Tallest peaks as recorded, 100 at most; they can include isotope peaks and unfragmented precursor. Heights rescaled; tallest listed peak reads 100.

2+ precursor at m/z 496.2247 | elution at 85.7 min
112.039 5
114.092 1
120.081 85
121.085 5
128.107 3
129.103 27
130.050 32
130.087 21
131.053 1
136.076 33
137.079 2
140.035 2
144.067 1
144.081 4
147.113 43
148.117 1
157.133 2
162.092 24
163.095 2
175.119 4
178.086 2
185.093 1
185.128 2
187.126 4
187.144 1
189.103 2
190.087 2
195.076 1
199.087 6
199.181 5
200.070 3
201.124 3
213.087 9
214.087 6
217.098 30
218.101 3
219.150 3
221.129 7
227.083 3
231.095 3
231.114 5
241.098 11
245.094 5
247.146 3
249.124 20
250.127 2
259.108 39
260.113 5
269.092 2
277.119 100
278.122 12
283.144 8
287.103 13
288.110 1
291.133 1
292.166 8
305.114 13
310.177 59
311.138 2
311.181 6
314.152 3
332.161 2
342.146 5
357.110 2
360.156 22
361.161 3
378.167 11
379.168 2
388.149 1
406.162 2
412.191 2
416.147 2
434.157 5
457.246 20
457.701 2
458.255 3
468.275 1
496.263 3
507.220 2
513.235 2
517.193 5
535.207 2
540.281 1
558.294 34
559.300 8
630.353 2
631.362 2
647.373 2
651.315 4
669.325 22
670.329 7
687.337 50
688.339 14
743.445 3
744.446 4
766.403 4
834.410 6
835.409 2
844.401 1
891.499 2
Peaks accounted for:
* 277.119 = a2
* 120.081 = imm. F
* 310.177 = y2
* 687.337 = y5
* 147.113 = y1
* 558.294 = y4
* 136.076 = imm. Y
* 130.050 = a1
* 129.103 = y1-H2O
* 669.325 = y5-H2O
* 360.156 = int FET-H2O
* 130.087 = y1-NH3
* 457.246 = y3
* 249.124 = int TF
* 688.339 = y5 iso1
* 287.103 = b2-H2O
* 305.114 = b2
* 278.122 = a2 iso1
* 378.167 = int FET
* 283.144 = int FY-CO
* 292.166 = y2-H2O
* 559.300 = y4 iso1
* 221.129 = int TF-CO
* 670.329 = y5-H2O iso1
* 311.181 = y2 iso1
* 834.410 = y6
* 517.193 = b4-H2O
* 434.157 = b3
* 121.085 = imm. F iso1
* 231.114 = int TF-H2O
* 361.161 = int FET-H2O iso1
* 835.409 = y6 iso1
* 311.138 = int FY
* 250.127 = int TF iso1
* 416.147 = b3-H2O
* 379.168 = int FET iso1
* 137.079 = imm. Y iso1
* 406.162 = a3
* 535.207 = b4
* 148.117 = y1 iso1
* 540.281 = y4-H2O
* 131.053 = a1 iso1
Candidate peptides: {"[Acetyl]-DFETFYK": 0.85}
PTMs: acetylation on the N-terminus
Molecular formula: C48H62N8O15
Calculated mass: 990.4335 Da

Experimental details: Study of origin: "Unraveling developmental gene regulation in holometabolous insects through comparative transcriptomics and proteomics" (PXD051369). Derived from Bombyx mori. Conditions of this sample: material: whole animal; time: pupa, day 3 post-pupation; stage: pupa. The protein sample was treated with trypsin for digestion. The instrument in this experiment was Orbitrap Exploris 480; ions were fragmented by HCD.